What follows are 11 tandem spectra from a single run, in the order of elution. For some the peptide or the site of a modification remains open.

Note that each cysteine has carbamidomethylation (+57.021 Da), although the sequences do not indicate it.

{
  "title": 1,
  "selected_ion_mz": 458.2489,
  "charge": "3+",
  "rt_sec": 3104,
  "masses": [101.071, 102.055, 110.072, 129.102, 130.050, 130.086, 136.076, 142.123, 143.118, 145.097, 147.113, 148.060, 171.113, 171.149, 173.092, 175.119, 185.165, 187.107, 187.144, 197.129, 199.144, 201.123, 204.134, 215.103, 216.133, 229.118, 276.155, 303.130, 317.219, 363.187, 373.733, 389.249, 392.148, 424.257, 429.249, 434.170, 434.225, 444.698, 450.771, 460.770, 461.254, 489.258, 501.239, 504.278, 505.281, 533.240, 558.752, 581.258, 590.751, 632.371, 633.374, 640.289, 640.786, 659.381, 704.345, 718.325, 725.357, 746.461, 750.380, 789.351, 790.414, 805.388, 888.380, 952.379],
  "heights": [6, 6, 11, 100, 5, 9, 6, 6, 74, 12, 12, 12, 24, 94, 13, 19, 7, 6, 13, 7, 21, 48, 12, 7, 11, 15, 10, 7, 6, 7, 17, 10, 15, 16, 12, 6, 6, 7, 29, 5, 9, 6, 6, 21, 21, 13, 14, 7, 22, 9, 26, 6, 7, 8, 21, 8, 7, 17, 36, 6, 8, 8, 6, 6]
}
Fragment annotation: Imm-Q (101.071); Imm-E (102.055); y1-H2O (129.102); y1-NH3 (130.086); y1 (147.113); y2 (276.155)
Best candidate: [Acetyl]-QRKATIEDLEK 45%; else none of these 55%

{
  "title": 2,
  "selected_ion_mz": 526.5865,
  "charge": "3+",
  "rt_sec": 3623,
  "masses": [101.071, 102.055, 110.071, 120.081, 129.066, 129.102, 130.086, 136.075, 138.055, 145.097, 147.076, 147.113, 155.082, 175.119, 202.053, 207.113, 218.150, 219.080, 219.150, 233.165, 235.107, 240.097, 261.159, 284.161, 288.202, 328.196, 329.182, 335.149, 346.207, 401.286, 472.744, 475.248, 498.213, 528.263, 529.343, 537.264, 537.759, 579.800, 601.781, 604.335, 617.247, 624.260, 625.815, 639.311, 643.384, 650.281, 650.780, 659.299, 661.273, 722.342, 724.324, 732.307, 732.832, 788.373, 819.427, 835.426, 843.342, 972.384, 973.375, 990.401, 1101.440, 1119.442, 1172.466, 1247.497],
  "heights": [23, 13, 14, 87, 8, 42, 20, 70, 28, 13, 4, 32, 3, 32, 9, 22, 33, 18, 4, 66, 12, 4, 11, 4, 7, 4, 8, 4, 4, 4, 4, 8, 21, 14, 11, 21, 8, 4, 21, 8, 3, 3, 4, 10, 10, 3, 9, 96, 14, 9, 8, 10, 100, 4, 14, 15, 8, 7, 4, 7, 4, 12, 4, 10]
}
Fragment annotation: Imm-Q (101.071); Imm-E (102.055); Imm-F (120.081); y1-H2O (129.102); y1-NH3 (130.086); y1 (147.113); y2 (218.150); a2 (233.165); b2 (261.159); y3-H2O (328.196); y3-NH3 (329.182); y3 (346.207); y8^2+ (472.744); y4 (475.248); y9-H2O^2+ (528.263); y9^2+ (537.264); y10^2+ (601.781); y11-NH3^2+ (650.780); y11^2+ (659.299); y12-NH3^2+ (724.324); y12^2+ (732.832); y7 (788.373)
Best candidate: IFDEERSPEEQAK 99%
Molecular formula: C67H104N18O26
Backbone bonds with an ion: 10 of 12

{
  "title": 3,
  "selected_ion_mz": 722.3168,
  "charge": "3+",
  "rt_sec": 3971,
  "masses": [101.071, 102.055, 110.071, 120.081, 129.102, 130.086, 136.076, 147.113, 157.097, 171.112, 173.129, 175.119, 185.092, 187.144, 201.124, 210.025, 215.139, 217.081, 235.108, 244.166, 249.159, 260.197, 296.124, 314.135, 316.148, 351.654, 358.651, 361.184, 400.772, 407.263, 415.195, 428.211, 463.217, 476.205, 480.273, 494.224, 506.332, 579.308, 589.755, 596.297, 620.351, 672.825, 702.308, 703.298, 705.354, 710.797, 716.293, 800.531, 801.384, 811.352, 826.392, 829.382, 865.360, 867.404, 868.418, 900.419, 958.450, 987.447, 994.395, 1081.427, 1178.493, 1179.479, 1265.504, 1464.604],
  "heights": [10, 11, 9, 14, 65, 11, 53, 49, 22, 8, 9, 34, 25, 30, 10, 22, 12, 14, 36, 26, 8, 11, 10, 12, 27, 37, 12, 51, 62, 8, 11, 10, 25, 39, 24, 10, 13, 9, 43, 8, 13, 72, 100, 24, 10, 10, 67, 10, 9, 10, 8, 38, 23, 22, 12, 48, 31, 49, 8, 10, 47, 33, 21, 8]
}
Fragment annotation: Imm-E (102.055); Imm-Y (136.076); internal SP-CO (157.097); y1 (175.119); internal SP (185.092); internal SE (217.081); internal PSE-H2O (296.124); internal PSE (314.135); y6^2+ (351.654); b6^2+ (358.651); y3 (361.184); b7^2+ (415.195); internal ENLA (428.211); y4 (476.205); b9^2+ (494.224); y10^2+ (589.755); y6 (702.308); b6 (716.293); a7 (801.384); b7 (829.382); y7 (865.360); b8 (900.419); b9 (987.447); y8 (994.395); y9 (1081.427); y10 (1178.493); y11 (1265.504)
Best candidate: NRDSENLASPSEYPEN[Deamidated]GER 99%
Molecular formula: C87H133N27O38
Backbone bonds with an ion: 11 of 18

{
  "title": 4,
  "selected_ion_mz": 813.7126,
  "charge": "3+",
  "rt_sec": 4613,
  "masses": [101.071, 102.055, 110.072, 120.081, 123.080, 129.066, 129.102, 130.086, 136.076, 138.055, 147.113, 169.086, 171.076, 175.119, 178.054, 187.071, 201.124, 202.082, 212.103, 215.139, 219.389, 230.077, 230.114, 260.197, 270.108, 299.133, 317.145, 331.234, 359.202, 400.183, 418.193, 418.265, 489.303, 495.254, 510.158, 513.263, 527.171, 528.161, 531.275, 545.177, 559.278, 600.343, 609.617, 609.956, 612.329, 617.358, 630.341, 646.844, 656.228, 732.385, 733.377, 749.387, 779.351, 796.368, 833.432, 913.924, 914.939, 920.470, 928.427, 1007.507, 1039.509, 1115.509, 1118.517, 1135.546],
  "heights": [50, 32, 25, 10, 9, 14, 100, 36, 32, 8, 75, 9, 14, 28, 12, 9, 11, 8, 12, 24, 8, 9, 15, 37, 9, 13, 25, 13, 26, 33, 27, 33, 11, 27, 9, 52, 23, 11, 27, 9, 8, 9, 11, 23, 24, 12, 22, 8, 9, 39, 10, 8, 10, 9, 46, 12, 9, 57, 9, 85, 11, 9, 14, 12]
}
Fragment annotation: Imm-Q (101.071); Imm-E (102.055); y1-H2O (129.102); y1-NH3 (130.086); y1 (147.113); b2-H2O (171.076); internal EG (187.071); y4-NH3^2+ (201.124); internal ND-CO (202.082); internal TQ-H2O (212.103); internal TL (215.139); internal ND (230.077); internal TQ (230.114); y2 (260.197); b3-H2O (299.133); b3 (317.145); y3 (331.234); b4-H2O (400.183); b4 (418.193); y4 (418.265); y5 (489.303); y10-H2O^2+ (495.254); b5-H2O (513.263); b5 (531.275); y11-H2O^2+ (559.278); y6-NH3 (600.343); b6-H2O (612.329); y6 (617.358); b6 (630.341); y7 (732.385); y8 (833.432); y9 (920.470); b9-NH3 (928.427); y10 (1007.507); y11-NH3 (1118.517); y11 (1135.546)
Best candidate: STQTLVEGENDEQSSTDQASAIK via the M+1 peak 90%
Molecular formula: C97H160N28O45
Backbone bonds with an ion: 15 of 22

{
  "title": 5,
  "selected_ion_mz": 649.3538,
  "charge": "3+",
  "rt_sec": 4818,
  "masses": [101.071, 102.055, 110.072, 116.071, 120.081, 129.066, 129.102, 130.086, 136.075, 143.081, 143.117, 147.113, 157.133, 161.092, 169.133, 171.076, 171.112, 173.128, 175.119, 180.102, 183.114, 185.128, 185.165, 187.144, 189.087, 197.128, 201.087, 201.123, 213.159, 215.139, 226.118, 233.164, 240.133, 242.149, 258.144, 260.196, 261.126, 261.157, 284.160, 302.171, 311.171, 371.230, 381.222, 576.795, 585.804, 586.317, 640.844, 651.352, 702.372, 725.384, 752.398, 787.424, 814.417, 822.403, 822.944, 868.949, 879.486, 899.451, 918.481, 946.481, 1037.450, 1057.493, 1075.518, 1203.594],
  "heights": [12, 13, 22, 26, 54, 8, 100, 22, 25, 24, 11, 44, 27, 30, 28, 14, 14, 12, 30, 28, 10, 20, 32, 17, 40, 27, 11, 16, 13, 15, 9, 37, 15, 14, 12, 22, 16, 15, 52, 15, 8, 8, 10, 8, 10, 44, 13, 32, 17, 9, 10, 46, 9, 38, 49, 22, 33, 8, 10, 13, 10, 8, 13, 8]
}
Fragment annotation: Imm-Q (101.071); Imm-E (102.055); y1-H2O (129.102); y1-NH3 (130.086); y1 (147.113); a2 (161.092); b2-H2O (171.076); b2 (189.087); internal GLS-H2O (240.133); internal LAG (242.149); internal GLS (258.144); y2 (260.196); b3-H2O (284.160); b3 (302.171); y3-H2O (371.230); y12^2+ (702.372); y14^2+ (787.424); y15^2+ (822.944); y16^2+ (879.486); y8 (946.481); y9 (1075.518)
Best candidate: STLAGLSLKEGEDQKEIK 90%
Molecular formula: C83H144N22O31
Backbone bonds with an ion: 8 of 17

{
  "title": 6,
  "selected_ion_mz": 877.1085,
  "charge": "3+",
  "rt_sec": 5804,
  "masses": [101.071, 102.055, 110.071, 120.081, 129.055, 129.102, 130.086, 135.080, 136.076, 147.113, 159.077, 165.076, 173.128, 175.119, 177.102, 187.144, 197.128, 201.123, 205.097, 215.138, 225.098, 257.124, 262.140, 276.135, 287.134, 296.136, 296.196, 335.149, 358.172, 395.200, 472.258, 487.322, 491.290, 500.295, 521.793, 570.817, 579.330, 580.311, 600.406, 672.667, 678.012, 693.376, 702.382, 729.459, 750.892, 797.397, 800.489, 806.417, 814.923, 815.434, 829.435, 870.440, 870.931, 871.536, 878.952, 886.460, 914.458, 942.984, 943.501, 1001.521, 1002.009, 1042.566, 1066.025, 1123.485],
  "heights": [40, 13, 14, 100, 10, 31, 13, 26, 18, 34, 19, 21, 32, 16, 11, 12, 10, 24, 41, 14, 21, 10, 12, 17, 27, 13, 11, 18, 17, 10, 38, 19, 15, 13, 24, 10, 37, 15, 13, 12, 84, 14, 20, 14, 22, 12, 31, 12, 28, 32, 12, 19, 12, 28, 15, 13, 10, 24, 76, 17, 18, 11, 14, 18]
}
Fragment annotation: Imm-Q (101.071); Imm-E (102.055); Imm-F (120.081); y1-H2O (129.102); y1-NH3 (130.086); y1 (147.113); internal GAQ (257.124); y2 (262.140); internal FGA (276.135); y8^2+ (472.258); y9^2+ (521.793); b4-H2O (580.311); y12^2+ (693.376); y13^2+ (750.892); y14-NH3^2+ (806.417); y14^2+ (814.923); y7-NH3 (829.435); y15-NH3^2+ (870.440); y15^2+ (878.952); y17^2+ (942.984); y8 (943.501); y9 (1042.566)
Best candidate: [Carbamyl]-QRNRFGAQQDTIEVPEKDLVDK 90%
Molecular formula: C111H181N35O39
Backbone bonds with an ion: 9 of 21

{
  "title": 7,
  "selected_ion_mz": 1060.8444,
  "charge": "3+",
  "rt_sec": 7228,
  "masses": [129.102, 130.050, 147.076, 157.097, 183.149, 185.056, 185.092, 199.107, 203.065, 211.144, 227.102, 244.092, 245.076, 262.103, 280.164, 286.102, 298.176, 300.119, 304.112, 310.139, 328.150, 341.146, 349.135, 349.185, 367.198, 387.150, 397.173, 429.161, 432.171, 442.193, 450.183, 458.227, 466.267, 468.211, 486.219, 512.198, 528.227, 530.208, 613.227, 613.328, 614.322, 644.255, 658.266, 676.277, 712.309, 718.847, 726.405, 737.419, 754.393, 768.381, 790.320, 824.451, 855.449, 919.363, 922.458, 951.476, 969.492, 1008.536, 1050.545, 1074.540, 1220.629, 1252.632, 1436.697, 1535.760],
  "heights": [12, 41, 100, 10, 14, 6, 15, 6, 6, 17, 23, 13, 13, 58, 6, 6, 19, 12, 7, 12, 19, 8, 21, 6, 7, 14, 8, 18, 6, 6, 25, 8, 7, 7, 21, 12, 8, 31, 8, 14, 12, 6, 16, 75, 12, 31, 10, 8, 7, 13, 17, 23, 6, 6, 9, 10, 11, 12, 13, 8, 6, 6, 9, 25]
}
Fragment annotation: y1-NH3 (130.050); y1 (147.076); a2 (157.097); internal PL-CO (183.149); internal SD-H2O (185.056); b2 (185.092); internal PE-CO (199.107); internal SD (203.065); internal PL (211.144); internal PE (227.102); y2-H2O (244.092); y2-NH3 (245.076); y2 (262.103); internal LPS-H2O (280.164); internal TSD-H2O (286.102); internal LPS (298.176); internal PSD (300.119); internal TSD (304.112); internal PET-H2O (310.139); internal PET (328.150); internal ENP (341.146); y3 (349.135); b4 (387.150); internal PSPD (397.173); internal PDTD (429.161); y4-H2O (432.171); internal NPET (442.193); y4 (450.183); a5 (458.227); b5-H2O (468.211); b5 (486.219); internal PDTDV (528.227); internal PETSD (530.208); y6-H2O (658.266); y6 (676.277); b14^2+ (718.847); b15^2+ (768.381); y7 (790.320); b8 (824.451); y8 (919.363); b19-H2O^2+ (951.476); b10 (1008.536); b21^2+ (1074.540); b24^2+ (1252.632); b14 (1436.697); b15 (1535.760)
Best candidate: SPSDVKPLPSPDTDVPLSSVEIENPETSDQ via the M+1 peak 90%
Molecular formula: C135H215N33O55
Backbone bonds with an ion: 15 of 29

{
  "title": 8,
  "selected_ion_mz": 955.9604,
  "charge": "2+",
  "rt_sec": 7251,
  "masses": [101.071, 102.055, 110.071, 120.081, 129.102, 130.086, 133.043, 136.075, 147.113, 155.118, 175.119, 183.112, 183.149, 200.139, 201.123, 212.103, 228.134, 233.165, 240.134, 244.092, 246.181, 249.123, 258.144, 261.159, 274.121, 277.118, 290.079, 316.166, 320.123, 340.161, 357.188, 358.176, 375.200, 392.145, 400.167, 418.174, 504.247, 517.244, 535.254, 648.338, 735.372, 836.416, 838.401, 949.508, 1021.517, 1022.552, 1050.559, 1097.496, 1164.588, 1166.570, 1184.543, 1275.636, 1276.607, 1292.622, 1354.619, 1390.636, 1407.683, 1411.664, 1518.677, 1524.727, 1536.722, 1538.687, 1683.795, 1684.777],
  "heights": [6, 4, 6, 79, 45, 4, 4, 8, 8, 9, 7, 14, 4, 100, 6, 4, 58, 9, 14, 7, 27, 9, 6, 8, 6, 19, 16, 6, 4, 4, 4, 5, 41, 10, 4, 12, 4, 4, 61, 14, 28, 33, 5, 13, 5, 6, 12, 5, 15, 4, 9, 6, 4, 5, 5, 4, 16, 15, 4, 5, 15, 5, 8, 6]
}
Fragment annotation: Imm-Q (101.071); Imm-E (102.055); Imm-F (120.081); Imm-C(cam) (133.043); internal SI-H2O (183.112); a2 (200.139); internal SI (201.123); b2 (228.134); internal LF-CO (233.165); internal EK-H2O (240.134); internal DQ (244.092); y2 (246.181); internal FE-CO (249.123); internal EK (258.144); internal LF (261.159); internal IC (274.121); internal FE (277.118); internal CE (290.079); b3-H2O (357.188); b3-NH3 (358.176); b3 (375.200); internal FED (392.145); internal CEK-H2O (400.167); internal CEK (418.174); b4 (504.247); y4-H2O (517.244); y4 (535.254); y5 (648.338); y6 (735.372); y7 (836.416); y8 (949.508); y9 (1050.559); y10 (1164.588); y11-NH3 (1275.636); y12-NH3 (1390.636); y12 (1407.683); b13-H2O (1518.677); b13 (1536.722); y14 (1683.795)
Best candidate: NLFEDQNTLTSICEKV 99%
Molecular formula: C81H131N21O30S
Backbone bonds with an ion: 12 of 15

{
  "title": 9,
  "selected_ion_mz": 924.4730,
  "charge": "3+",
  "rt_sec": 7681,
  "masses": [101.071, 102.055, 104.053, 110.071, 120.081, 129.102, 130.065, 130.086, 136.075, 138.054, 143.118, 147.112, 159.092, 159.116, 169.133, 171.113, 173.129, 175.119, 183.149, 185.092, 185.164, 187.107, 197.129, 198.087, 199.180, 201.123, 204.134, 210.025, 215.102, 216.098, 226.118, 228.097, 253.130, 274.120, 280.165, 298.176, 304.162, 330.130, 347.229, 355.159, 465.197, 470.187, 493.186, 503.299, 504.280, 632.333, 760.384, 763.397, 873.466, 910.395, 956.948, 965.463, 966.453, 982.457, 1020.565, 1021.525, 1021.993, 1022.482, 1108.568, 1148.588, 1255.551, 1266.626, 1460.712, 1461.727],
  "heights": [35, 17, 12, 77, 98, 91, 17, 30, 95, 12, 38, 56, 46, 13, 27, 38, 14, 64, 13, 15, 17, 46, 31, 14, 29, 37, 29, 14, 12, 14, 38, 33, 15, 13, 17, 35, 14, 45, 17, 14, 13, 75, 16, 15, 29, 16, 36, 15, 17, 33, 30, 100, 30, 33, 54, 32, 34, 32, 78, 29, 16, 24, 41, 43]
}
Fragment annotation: Imm-Q (101.071); Imm-E (102.055); Imm-F (120.081); y1 (175.119); b3-H2O (228.097); internal PSI-H2O (280.165); internal PSI (298.176); y2 (304.162); internal PQE (355.159); internal PQED (470.187); y4 (504.280); y5 (632.333); y6 (760.384); y7 (873.466); y16-NH3^2+ (956.948); y16^2+ (965.463); y8 (1020.565); y17^2+ (1021.993); y9 (1148.588)
Best candidate: SSAVSPSIIPQEDPSQQFLQQSLER 90%
Molecular formula: C119H191N33O43
Backbone bonds with an ion: 10 of 24

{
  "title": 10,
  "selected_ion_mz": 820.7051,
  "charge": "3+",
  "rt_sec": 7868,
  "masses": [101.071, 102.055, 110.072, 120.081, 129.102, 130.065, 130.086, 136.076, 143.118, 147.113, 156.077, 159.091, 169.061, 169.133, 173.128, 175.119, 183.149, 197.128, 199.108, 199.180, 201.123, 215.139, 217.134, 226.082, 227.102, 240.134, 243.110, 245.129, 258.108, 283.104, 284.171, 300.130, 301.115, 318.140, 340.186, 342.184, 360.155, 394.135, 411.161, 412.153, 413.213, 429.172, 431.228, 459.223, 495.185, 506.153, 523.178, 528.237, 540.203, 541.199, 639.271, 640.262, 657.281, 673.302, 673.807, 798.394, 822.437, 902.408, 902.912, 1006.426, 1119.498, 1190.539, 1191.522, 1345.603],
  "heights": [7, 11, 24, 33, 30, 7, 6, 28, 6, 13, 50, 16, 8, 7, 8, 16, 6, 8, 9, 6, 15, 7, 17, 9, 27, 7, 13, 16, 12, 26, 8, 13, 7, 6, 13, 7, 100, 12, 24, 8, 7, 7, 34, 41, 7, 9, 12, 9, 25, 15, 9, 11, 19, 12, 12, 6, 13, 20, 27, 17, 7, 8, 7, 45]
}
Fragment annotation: Imm-Q (101.071); a1 (102.055); Imm-H (110.072); Imm-F (120.081); Imm-Y (136.076); y1 (156.077); Imm-W (159.091); b2-H2O (169.061); internal VP-CO (169.133); internal VP (197.128); internal PE-CO (199.108); internal PF-CO (217.134); internal PE (227.102); internal NQ (243.110); internal PF (245.129); internal QE (258.108); b3-H2O (283.104); y2 (284.171); internal GNQ (300.130); b3 (301.115); internal PEL (340.186); internal PFD (360.155); b4-H2O (411.161); y3 (413.213); b4 (429.172); internal VPFD (459.223); y4 (528.237); b5-H2O (540.203); b6-H2O (639.271); b6-NH3 (640.262); b6 (657.281); y10^2+ (673.302); y10^2+ isotope (673.807); y14^2+ (902.408); y14^2+ isotope (902.912); y7 (1006.426); y8 (1119.498); y10 (1345.603)
Best candidate: EGNQEVPFDVPELWYEDEKH 99%
Molecular formula: C111H154N26O38
Backbone bonds with an ion: 10 of 19

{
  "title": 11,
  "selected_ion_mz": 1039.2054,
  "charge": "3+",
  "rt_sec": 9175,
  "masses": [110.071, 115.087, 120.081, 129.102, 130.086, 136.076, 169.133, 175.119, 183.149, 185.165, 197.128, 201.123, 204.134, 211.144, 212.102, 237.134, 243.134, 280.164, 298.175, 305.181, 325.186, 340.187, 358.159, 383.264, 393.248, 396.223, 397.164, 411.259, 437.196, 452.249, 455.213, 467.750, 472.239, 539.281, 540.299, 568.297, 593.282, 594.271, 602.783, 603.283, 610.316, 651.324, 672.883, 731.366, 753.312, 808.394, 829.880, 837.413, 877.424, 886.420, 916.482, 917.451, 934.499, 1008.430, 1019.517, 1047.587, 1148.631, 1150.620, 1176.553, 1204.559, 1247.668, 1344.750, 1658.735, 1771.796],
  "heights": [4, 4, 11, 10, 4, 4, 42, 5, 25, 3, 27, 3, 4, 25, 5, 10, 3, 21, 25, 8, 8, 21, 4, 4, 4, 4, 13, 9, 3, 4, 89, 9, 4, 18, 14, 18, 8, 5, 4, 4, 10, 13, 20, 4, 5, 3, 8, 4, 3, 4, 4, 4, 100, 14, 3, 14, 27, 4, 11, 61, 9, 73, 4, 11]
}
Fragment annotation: Imm-H (110.071); Imm-F (120.081); y1-H2O (129.102); y1-NH3 (130.086); internal PV-CO (169.133); internal PL-CO (183.149); internal PV (197.128); internal VT (201.123); y2 (204.134); internal PL (211.144); internal PN (212.102); b2 (237.134); internal LE (243.134); internal TPV-H2O (280.164); internal TPV (298.175); y3 (305.181); internal LPN (325.186); internal PLE (340.187); internal LED (358.159); internal PNIA (396.223); b3 (397.164); internal LPVT (411.259); y4 (452.249); internal PLED (455.213); y9^2+ (467.750); y5 (539.281); internal PLEDL (568.297); b5 (593.282); b11^2+ (602.783); b11^2+ isotope (603.283); y6 (610.316); y13^2+ (672.883); b6 (753.312); b15^2+ (829.880); b16-H2O^2+ (877.424); b16^2+ (886.420); y9-H2O (916.482); y9 (934.499); b9 (1008.430); y10 (1047.587); y11 (1148.631); b11 (1204.559); y13 (1344.750); b15 (1658.735)
Best candidate: VHCPVCGPTPVPLEDLPVTLPNIASFTGK 99%
Molecular formula: C140H223N35O41S2
Backbone bonds with an ion: 16 of 28

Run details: Derived from Homo sapiens. The sample: strain: primary erythroid progenitor (CFU-E) cells; material: whole cell lysate; clinical group: healthy donor; treatment: unstimulated, growth factor deprived; method: label-free LC-MS/MS, Q Exactive. Fragmented by HCD.